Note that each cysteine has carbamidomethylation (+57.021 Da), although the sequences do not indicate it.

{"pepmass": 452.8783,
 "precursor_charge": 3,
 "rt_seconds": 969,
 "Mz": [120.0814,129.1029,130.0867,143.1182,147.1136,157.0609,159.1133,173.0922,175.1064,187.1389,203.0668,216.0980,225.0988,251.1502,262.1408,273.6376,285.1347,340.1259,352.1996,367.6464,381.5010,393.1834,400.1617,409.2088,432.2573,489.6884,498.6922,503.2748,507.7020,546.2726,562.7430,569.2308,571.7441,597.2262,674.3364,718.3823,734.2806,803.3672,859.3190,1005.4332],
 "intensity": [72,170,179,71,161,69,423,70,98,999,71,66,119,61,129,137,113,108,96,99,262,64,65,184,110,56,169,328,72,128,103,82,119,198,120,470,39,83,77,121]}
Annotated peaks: 120.08 imm. F | 129.10 y_1-H2O | 130.09 y_1-NH3 | 147.11 y_1 | 262.14 y_2 | 273.64 y_4++ | 340.13 HSD internal | 352.20 b_3 | 381.50 y_10+++ | 393.18 y_7-H2O++ | 400.16 HFD internal | 409.21 y_3 | 546.27 y_4 | 562.74 y_10-H2O++ | 571.74 y_10++ | 674.34 y_6 | 803.37 y_7 | 1005.43 y_9
Best match: TLHSDEGAHFDK
Chance of being right: 99%
Could also be: none
Theoretical neutral mass: 1355.6106 Da | Precursor mass error: +1.8 ppm | Matched intensity: 37% | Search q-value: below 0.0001 | Source protein: 3-isopropylmalate dehydratase large subunit (leuC, Q57AZ0) | Species: Brucella abortus | Neutral mass: 1355.613 Da

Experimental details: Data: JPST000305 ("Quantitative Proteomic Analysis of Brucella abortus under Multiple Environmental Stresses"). Taxon: Brucella abortus. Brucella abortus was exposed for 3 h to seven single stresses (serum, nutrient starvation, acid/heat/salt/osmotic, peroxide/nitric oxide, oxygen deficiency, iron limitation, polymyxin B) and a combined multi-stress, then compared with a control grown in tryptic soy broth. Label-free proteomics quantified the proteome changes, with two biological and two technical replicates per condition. Experimental condition: strain: 104-M; material: cells. Proteins were proteolysed with trypsin. Spectra from Q Exactive.